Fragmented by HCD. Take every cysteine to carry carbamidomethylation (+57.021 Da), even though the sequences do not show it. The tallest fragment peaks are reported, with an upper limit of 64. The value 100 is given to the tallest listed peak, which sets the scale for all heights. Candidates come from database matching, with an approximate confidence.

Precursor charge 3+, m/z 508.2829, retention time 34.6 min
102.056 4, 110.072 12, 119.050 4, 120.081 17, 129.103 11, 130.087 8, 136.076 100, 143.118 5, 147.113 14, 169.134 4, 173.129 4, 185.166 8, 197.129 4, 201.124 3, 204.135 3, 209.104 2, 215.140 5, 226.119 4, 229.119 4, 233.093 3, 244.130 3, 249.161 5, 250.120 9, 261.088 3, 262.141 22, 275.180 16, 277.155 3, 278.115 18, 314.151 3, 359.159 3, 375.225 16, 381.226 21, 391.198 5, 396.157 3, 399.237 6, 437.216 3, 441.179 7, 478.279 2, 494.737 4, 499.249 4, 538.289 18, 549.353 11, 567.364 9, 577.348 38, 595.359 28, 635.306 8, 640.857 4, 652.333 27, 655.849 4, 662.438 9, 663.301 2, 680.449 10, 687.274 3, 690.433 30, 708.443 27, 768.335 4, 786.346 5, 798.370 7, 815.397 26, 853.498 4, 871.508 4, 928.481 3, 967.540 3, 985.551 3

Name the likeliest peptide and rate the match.
ELRPVLYNYLDK (prob. 99%)

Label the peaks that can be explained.
147.113 y1 | 262.141 y2 | 375.225 y3 | 538.289 y4 | 652.333 y5 | 815.397 y6 | 928.481 y7 | 640.857 y10^2 | 399.237 b3 | 595.359 b5 | 708.443 b6 | 871.508 b7 | 985.551 b8 | 129.103 y1-H2O | 130.087 y1-NH3 | 244.130 y2-H2O | 635.306 y5-NH3 | 798.370 y6-NH3 | 381.226 b3-H2O | 478.279 b4-H2O | 577.348 b5-H2O | 690.433 b6-H2O | 853.498 b7-H2O | 967.540 b8-H2O | 102.056 a1 | 215.140 a2 | 567.364 a5 | 680.449 a6 | 169.134 int. PV-CO | 197.129 int. PV | 201.124 int. LD-CO | 229.119 int. LD | 249.161 int. LY-CO | 250.120 int. YN-CO | 277.155 int. LY | 278.115 int. YN | 391.198 int. LYN | 441.179 int. YNY | 136.076 imm Y

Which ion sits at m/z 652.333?
The signal at m/z 652.333 is annotated y5: the last 5 residues (NYLDK), charge 1+.